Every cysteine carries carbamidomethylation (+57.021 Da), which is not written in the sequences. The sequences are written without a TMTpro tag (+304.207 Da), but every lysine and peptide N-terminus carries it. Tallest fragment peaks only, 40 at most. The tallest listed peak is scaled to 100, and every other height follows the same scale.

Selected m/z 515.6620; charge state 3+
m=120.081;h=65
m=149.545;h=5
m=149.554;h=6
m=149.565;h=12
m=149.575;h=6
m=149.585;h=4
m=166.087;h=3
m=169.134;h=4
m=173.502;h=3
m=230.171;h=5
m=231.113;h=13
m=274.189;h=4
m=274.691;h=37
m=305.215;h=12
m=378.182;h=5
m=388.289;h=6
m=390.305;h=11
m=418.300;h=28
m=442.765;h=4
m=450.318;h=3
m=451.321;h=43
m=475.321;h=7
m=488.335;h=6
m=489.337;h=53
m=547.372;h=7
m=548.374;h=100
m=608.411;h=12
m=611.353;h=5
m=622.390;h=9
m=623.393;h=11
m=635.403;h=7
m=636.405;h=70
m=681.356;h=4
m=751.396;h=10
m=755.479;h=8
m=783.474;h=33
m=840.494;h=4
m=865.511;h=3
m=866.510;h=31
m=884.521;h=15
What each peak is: 120.081 is F immonium | 274.691 is y2++ | 305.215 is tag ion | 390.305 is a1 | 418.300 is b1 | 451.321 is y1 | 489.337 is b2 | 548.374 is y2 | 608.411 is a3 | 636.405 is b3 | 755.479 is a4 | 783.474 is b4 | 866.510 is b5-H2O | 884.521 is b5
Candidate peptides: {"IAFFTLPK": "high"}
PTMs: only the fixed ones | Formula: C64[13C]14H123N11[15N]4O16 | Theoretical neutral mass: 1543.9623 Da | Intensity explained: 77% | Bonds covered: 7 of 7 | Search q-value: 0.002 | Protein match: Regulator of nonsense transcripts 1 (Upf1, Q9EPU0) | Residues: 337-344 | Species: Mus musculus | Measured neutral mass: 1543.964 Da

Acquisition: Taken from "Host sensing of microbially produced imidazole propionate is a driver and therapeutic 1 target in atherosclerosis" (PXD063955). The origin of the sample is Mus musculus. Digestion: trypsin. Instrument used: Orbitrap Fusion. Fragmentation used: HCD.